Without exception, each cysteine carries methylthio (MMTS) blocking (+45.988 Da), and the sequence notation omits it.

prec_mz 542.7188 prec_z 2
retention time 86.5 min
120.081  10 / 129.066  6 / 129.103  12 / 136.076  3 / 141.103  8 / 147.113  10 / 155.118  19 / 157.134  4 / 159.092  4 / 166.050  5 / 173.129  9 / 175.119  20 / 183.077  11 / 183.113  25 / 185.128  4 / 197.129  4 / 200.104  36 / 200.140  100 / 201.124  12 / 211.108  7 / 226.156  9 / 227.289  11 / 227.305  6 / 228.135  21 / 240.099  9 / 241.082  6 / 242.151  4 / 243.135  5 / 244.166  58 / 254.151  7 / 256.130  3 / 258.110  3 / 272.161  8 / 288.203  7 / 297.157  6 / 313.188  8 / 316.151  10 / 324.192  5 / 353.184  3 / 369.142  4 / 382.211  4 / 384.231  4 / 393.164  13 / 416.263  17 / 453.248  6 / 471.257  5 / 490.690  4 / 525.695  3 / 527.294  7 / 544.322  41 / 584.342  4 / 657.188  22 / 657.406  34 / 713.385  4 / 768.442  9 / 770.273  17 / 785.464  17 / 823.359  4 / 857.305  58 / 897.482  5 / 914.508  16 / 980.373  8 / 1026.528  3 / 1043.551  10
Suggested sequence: NLSLDCCPK
How sure: 99%
Intensity explained: 42%; Observed mass: 1083.423 Da
What each peak is:
y1-H2O	129.103
y1	147.113
a2	200.140
b2-NH3	211.108
y2-H2O	226.156
b2	228.135
y2	244.166
b3-H2O	297.157
int. SLD	316.151
y3	393.164
y5	657.188
y6	770.273
y7	857.305

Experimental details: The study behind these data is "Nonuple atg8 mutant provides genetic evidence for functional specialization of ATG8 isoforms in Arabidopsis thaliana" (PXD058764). Species of origin: Arabidopsis thaliana. Experimental condition: strain: Col-0; material: seedlings, 7-day-old; extract: streptavidin pull-down of biotinylated proteins, on-bead trypsin digest. The protease here was trypsin. Recorded with HCD fragmentation (instrument: Orbitrap Exploris 480).